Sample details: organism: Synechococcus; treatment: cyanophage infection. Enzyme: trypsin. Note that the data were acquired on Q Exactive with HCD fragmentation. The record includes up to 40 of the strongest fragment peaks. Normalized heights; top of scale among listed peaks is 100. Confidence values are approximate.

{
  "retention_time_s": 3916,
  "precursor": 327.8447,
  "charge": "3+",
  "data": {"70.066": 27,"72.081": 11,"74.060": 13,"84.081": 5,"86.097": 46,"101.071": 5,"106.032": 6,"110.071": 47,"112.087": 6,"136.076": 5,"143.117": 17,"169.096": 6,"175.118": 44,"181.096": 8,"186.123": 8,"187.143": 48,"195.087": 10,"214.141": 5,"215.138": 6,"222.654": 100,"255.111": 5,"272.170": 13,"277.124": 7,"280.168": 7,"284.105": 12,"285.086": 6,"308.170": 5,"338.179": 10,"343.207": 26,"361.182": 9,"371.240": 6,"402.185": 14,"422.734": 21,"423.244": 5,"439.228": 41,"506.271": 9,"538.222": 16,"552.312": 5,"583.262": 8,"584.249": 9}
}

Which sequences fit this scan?
HGIDDIRR (0.99)

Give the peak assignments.
86.097 (immonium L/I), 110.071 (immonium H), 112.087 (immonium R-NH3), 175.118 (y1+), 195.087 (b2+), 214.141 (y3-NH3++), 222.654 (y3++), 280.168 (y4++), 308.170 (b3+), 422.734 (y7++), 538.222 (b5+)

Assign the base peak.
The peak at m/z 222.654 is assigned to y3++, which represents the last 3 residues (IRR), charge 2+.

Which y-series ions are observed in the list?
y1, y3, y4 and y7.

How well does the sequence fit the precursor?
The theoretical m/z is 327.8457, which gives an error of -3.0 ppm.